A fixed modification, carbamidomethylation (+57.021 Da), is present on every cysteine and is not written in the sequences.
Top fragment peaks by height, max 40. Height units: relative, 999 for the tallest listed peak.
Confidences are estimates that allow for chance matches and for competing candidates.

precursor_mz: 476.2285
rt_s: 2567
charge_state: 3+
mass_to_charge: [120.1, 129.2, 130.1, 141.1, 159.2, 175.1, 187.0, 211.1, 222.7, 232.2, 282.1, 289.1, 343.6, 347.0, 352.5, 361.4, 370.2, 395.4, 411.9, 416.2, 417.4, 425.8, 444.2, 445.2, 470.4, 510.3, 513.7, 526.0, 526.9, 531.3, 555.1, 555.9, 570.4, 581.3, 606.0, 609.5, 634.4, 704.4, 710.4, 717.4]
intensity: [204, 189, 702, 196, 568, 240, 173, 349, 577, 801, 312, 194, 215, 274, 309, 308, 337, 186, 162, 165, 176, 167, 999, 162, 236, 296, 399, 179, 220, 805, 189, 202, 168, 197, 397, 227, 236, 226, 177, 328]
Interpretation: GSHLDVTWSPDGR, probability 99%
Formula: C61H91N19O21 | Precursor mass error: -0.0 ppm | Intensity explained: 44% | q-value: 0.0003 | Precursor neutral mass: 1425.664 Da
Ion assignments: imm. W = 159.2 | y1 = 175.1 | y4 2+ = 222.7 | y2 = 232.2 | b3 = 282.1 | y4 = 444.2 | y4 M+1 = 445.2 | prec-H2O 3+ = 470.4 | b5 = 510.3 | y5 = 531.3 | b7 = 710.4 | y6 = 717.4

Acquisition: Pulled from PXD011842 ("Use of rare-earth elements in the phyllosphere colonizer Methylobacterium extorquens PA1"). The origin of the sample is Methylorubrum extorquens PA1. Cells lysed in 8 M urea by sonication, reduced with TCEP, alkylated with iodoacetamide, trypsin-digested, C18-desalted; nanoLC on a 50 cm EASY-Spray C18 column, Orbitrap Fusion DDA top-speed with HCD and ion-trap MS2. Experimental condition: strain: PA1; material: bacterial cells. The digest was prepared with trypsin. Tandem mass spectra were obtained on Orbitrap Fusion by means of HCD fragmentation. MS2 resolution: low (0.5 m/z tolerance).